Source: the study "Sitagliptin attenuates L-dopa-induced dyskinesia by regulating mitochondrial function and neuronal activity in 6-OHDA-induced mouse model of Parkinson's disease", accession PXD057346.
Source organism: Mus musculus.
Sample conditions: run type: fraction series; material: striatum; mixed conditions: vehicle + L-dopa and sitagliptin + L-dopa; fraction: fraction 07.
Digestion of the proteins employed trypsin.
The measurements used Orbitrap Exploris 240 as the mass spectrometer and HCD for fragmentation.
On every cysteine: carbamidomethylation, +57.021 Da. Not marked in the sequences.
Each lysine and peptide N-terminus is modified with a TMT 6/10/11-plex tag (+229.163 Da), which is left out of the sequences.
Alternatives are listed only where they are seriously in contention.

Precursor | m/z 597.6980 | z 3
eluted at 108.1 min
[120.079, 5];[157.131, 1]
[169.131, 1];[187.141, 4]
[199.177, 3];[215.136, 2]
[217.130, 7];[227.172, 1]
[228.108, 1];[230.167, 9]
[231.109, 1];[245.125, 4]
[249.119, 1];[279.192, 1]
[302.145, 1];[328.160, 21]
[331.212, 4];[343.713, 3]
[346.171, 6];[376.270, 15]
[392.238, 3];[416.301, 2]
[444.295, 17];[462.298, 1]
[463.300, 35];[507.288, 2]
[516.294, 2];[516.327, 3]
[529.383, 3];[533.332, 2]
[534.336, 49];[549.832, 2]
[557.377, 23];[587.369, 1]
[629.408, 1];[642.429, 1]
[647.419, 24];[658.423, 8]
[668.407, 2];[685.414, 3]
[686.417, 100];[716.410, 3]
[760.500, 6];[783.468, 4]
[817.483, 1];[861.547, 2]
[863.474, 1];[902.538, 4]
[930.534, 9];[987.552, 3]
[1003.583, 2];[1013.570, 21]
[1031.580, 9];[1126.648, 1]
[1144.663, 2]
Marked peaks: 376.270 = y(1), 463.300 = y(2), 534.336 = y(3), 647.419 = y(4), 760.500 = y(5), 861.547 = y(6), 331.212 = b(1), 444.295 = b(2), 557.377 = b(3), 686.417 = b(4), 783.468 = b(5), 930.534 = b(6), 1031.580 = b(7), 1144.663 = b(8), 516.327 = y(3)-H2O, 629.408 = y(4)-H2O, 668.407 = b(4)-H2O, 1013.570 = b(7)-H2O, 1126.648 = b(8)-H2O, 416.301 = a(2), 529.383 = a(3), 658.423 = a(4), 902.538 = a(6), 1003.583 = a(7), 187.141 = int TL-CO, 199.177 = int LI-CO, 215.136 = int TL, 217.130 = int PF-CO, 227.172 = int LI, 231.109 = int FT-H2O, 245.125 = int PF, 249.119 = int FT, 328.160 = int PFT-H2O, 346.171 = int PFT, 120.079 = Imm-F, 230.167 = cleaved tag
Best match: TLIEPFTLLASK (prob. 99%)
Chemical formula: C79[13C]8H145N15[15N]2O22
Matched intensity: 92%
Bond coverage: 11 of 11
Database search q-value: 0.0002
Organism: Mus musculus
Measured neutral mass: 1790.072 Da
Order not fixed by the main ion series: none